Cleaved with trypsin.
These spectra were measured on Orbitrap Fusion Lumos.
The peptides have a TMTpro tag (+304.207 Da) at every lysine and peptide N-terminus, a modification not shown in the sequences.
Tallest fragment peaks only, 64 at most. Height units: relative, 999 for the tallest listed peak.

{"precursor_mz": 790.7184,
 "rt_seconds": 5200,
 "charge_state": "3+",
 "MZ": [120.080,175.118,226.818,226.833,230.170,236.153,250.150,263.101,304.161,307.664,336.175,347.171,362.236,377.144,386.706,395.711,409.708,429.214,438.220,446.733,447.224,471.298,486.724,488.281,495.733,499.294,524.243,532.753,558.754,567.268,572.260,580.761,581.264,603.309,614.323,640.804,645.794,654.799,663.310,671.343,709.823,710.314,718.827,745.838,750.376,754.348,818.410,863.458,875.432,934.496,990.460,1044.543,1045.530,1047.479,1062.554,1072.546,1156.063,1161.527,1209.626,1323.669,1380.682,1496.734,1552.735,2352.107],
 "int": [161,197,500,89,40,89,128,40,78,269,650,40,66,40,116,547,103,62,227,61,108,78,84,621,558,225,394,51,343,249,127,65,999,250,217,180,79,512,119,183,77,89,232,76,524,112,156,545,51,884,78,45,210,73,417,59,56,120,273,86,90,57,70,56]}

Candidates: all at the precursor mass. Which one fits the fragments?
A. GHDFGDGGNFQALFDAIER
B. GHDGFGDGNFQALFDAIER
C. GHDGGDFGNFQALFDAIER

Option B.

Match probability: 99%
Marked peaks: {"175.118": "y1+", "304.161": "y2+", "488.281": "y4+", "603.309": "y5+", "750.376": "y6+", "863.458": "y7+", "934.496": "y8+", "1062.554": "y9+", "1209.626": "y10+", "1323.669": "y11+", "1380.682": "y12+", "1552.735": "y14+", "362.236": "b1+", "499.294": "b2+", "250.150": "b2++", "614.323": "b3+", "307.664": "b3++", "671.343": "b4+", "336.175": "b4++", "818.410": "b5+", "409.708": "b5++", "875.432": "b6+", "438.220": "b6++", "990.460": "b7+", "495.733": "b7++", "1047.479": "b8+", "524.243": "b8++", "1161.527": "b9+", "581.264": "b9++", "654.799": "b10++", "718.827": "b11++", "754.348": "b12++", "1044.543": "y9-H2O+", "1045.530": "y9-NH3+", "429.214": "b6-H2O++", "486.724": "b7-H2O++", "572.260": "b9-H2O++", "645.794": "b10-H2O++", "709.823": "b11-H2O++", "710.314": "b11-NH3++", "745.838": "b12-NH3++", "471.298": "a2+", "263.101": "int FD", "347.171": "int FQA", "377.144": "int DGFG", "447.224": "int ALFD", "120.080": "imm F"}